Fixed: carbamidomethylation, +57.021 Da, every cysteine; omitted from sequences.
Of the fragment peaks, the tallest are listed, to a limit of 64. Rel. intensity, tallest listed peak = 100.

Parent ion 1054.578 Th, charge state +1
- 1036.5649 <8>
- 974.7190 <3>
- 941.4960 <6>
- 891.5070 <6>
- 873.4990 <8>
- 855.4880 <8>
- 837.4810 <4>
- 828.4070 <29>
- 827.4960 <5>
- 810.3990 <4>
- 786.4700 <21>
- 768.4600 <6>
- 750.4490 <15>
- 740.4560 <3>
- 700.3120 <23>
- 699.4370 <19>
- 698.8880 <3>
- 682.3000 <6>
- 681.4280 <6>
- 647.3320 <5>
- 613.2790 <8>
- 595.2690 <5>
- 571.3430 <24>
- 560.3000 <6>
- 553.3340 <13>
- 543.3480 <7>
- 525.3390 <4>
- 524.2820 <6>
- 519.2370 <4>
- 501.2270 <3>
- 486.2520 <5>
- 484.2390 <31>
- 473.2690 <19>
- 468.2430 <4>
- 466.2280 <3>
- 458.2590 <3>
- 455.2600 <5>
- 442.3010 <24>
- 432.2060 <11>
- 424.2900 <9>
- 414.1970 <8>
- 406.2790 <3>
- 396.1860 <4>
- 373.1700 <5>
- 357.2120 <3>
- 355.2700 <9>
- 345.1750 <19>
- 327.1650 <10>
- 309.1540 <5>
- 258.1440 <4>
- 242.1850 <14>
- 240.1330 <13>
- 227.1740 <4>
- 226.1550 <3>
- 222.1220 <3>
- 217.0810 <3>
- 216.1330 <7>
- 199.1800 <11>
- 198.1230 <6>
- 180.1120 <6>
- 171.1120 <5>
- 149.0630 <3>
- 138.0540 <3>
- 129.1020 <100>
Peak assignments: 484.2390 = y4, 613.2790 = y5 +E, 700.3120 = y6 +S, 828.4070 = y7 +K, 941.4960 = y8 +L, 227.1740 = b2 +LL, 355.2700 = b3 +K, 442.3010 = b4 +S, 571.3430 = b5 +E, 699.4370 = b6 +K, 786.4700 = b7 +S, 873.4990 = b8 +S, 466.2280 = y4-H2O, 595.2690 = y5-H2O, 682.3000 = y6-H2O, 810.3990 = y7-H2O, 424.2900 = b4-H2O, 553.3340 = b5-H2O, 681.4280 = b6-H2O, 768.4600 = b7-H2O, 855.4880 = b8-H2O, 199.1800 = a2, 543.3480 = a5, 1036.5649 = parent-H2O, 198.1230 = internal KS-H2O, 216.1330 = internal KS, 217.0810 = internal SE, 240.1330 = internal EK-H2O, 242.1850 = internal LK, 258.1440 = internal EK, 327.1650 = internal KSE-H2O, 345.1750 = internal KSE, 432.2060 = internal SEKS, 458.2590 = internal LKSE, 473.2690 = internal KSEK
Candidate: LLKSEKSSY
Estimated probability: 0.99
PTMs: none
Formula: C47H79N11O16
Protein match: Nuclear receptor coactivator 4 (NCOA4, Q13772)
Protein positions: 261-269
Order not fixed by the main ion series: none

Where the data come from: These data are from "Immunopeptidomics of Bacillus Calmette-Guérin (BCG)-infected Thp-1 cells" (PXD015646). Sample details: organism: Homo sapiens infected with Mycobacterium bovis BCG; strain: THP-1; material: macrophage-like cells (PMA-differentiated); treatment: infection with BCG-GFP; extract: HLA class I-bound peptides (W6/32 immunoprecipitation); fraction: pooled odd HPLC fractions. Protease digestion: not performed. Instrument used: Orbitrap Fusion Lumos.